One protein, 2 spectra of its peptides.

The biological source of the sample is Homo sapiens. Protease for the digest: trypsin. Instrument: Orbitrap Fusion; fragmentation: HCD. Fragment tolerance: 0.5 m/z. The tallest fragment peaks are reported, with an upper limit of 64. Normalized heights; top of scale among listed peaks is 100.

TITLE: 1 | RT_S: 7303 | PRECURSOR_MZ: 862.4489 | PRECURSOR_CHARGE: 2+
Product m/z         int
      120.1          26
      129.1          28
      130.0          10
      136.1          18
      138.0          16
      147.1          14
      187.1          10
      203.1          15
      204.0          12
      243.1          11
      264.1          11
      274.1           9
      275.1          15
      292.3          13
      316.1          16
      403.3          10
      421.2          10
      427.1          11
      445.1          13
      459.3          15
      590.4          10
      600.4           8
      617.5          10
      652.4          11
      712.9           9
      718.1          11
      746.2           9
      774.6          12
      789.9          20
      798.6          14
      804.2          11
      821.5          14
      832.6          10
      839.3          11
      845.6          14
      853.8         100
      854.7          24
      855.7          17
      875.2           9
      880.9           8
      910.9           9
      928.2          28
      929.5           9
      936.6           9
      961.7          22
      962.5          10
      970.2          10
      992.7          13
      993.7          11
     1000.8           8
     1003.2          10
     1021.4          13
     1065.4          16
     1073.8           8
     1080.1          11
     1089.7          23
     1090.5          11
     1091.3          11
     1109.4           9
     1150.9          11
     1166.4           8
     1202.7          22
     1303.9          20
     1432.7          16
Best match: QYETLQEELMALKK [0.99]
Peak labels:
129.1	y1-H2O
136.1	imm. Y
147.1	y1
264.1	a2
274.1	b2-H2O
275.1	b2-NH3 or y2
292.3	b2
403.3	b3-H2O
421.2	b3
459.3	y4
590.4	y5
652.4	y11++
746.2	b6-NH3
798.6	y13++
832.6	y7
853.8	precursor-H2O++
961.7	y8
962.5	y8 13C
1021.4	b8
1089.7	y9
1090.5	y9 13C
1202.7	y10
1303.9	y11
1432.7	y12 or b12-NH3

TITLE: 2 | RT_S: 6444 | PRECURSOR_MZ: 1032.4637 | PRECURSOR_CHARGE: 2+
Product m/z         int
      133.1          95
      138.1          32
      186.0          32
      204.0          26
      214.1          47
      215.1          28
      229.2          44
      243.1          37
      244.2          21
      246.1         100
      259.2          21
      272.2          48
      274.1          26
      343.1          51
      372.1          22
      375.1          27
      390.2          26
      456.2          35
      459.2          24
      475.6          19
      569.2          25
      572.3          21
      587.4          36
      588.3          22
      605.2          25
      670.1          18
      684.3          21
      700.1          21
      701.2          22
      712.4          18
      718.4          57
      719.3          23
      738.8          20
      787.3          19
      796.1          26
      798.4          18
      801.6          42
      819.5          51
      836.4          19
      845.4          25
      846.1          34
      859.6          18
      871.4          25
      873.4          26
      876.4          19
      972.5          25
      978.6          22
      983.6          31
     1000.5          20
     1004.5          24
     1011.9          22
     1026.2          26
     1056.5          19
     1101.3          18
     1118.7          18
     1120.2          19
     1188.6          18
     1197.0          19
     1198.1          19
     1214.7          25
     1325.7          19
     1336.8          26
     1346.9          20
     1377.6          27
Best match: EEMSQLTGQNSGDVNVEIN [0.99]
Peak labels:
133.1	y1
246.1	y2
259.2	b2
372.1	b3-H2O
375.1	y3
390.2	b3
459.2	b4-H2O
587.4	b5-H2O
605.2	b5
700.1	b6-H2O
701.2	b6-NH3
718.4	b6
719.3	b6 13C
819.5	b7
859.6	y8
876.4	b8
1004.5	b9
1101.3	b10-NH3
1188.6	y11
1346.9	y13
1377.6	b13

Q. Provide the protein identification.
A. Keratin, type I cytoskeletal 9 (KRT9, P35527).

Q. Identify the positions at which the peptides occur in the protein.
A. QYETLQEELMALKK (277-290), EEMSQLTGQNSGDVNVEIN (294-312).

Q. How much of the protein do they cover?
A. Coverage 5% (33/623 residues).